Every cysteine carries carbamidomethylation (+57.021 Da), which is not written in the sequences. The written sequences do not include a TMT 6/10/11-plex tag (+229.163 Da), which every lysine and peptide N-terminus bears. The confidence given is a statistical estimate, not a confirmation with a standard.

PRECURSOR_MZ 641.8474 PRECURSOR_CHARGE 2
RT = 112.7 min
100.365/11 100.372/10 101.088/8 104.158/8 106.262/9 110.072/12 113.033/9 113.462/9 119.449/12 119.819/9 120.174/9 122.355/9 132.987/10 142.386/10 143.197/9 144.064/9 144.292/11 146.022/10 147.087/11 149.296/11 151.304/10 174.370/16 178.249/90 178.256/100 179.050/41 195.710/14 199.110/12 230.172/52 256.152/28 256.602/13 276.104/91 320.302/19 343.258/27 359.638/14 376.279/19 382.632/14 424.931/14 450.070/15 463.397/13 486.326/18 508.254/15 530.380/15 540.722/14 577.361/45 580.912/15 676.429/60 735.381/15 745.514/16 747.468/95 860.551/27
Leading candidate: IFSVAIM[+15.9949]PC
Posterior probability: 99%
Other contenders: none
Mods: oxidation on M7
Elemental formula: C55[13C]4H96N11[15N]O15S2
Share of listed intensity explained: 39%
Bond coverage: 7 of 8
From protein: Hydrogenase, Fe-only (Dhaf_4621, B8FXM1)
Residues: 274-282
Organism: Desulfitobacterium hafniense
Termini: one end was not made by the enzyme
Stretches of unproven order: F2-S3
What each peak is: 179.050 is y1, 230.172 is whole tag, 276.104 is y2, 343.258 is b1, 577.361 is b3, 676.429 is b4, 747.468 is b5, 860.551 is b6

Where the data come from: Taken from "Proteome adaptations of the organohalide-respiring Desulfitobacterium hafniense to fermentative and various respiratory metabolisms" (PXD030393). The material is from Desulfitobacterium hafniense DCB-2. The sample: strain: DCB-2; material: cells; extract: OFF-Gel peptide fraction; fraction: 05. Cleaved with trypsin. Tandem mass spectra were obtained on Orbitrap Fusion Lumos by means of HCD fragmentation.